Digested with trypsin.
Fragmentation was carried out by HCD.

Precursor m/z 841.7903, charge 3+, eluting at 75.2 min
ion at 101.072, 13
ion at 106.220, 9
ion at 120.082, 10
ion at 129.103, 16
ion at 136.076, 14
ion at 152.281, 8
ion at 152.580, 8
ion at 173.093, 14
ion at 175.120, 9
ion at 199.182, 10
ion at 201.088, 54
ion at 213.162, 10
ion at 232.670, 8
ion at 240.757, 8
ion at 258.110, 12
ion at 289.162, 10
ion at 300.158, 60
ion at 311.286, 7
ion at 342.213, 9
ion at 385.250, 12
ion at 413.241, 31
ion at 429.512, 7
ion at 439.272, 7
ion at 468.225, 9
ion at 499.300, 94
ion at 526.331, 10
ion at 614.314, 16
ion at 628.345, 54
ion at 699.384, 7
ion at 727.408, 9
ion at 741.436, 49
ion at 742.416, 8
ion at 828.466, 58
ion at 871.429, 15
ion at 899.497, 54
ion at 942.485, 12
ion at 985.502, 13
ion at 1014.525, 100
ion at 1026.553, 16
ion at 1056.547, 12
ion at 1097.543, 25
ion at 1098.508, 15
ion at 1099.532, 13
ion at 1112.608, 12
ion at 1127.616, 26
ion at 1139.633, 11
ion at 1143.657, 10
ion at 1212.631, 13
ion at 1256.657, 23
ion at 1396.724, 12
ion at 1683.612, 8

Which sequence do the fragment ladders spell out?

The 3+ precursor ion, m/z 841.7903, has neutral mass 2522.349 Da.

y ladder as read from the C-terminus, with water plus a proton (19.018) as the base:
y1 175.120: +156.102 = R
y(n) 289.162: +114.042 = tentatively N, or G + G
y(n) 499.300: +210.138 = possibly L/I + P (order not shown)
y(n) 628.345: +129.045 = E
y(n) 741.436: +113.091 = L/I
y(n) 828.466: +87.030 = S
y(n) 899.497: +71.031 = A
y(n) 1014.525: +115.028 = D
y(n) 1127.616: +113.091 = L/I
y(n) 1256.657: +129.041 = E
Step from the final y ion to the whole peptide (MH+): 1266.70 = residues left unassigned

b-ion series, N-terminus onward, starting at 1.007 (a proton):
b2 201.088: +200.081 = possibly A + E, or C + P (order not shown)
b3 300.158: +99.070 = V
b4 413.241: +113.083 = L/I
b5 526.331: +113.090 = L/I
b(n) 1026.553: +500.222 = residues left unassigned
b(n) 1139.633: +113.080 = L/I
b(n) 1396.724: +257.091 = possibly E + Q (order not shown)

Between the cleavages of b 1139.633 and y 1256.657, by the precursor mass: 128.07 = Q

These singly charged ions give only part of the sequence: [gap 200.081]VLL[gap 500.222]LQELDASLE[gap 210.138][gap 114.042]R. Read L as L or I.

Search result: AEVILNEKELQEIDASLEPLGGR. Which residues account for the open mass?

200.081 = AE (calculated 200.080)
500.222 = NEKE (calculated 500.223)
210.138 = PL (calculated 210.137)
114.042 = GG (calculated 114.043)
Its calculated mass is 2522.323 Da, and the precursor gives 2522.349.

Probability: 90%
Fragment assignments: 101.072 is imm Q; 173.093 is a2; 175.120 is y1; 201.088 is b2; 213.162 is internal VI; 258.110 is internal QE; 289.162 is y3; 300.158 is b3; 385.250 is a4; 413.241 is b4; 499.300 is y5; 526.331 is b5; 628.345 is y6; 741.436 is y7; 828.466 is y8; 899.497 is y9; 942.485 is y17^2; 1014.525 is y10; 1026.553 is b9; 1112.608 is y20^2; 1127.616 is y11; 1139.633 is b10; 1256.657 is y12; 1396.724 is b12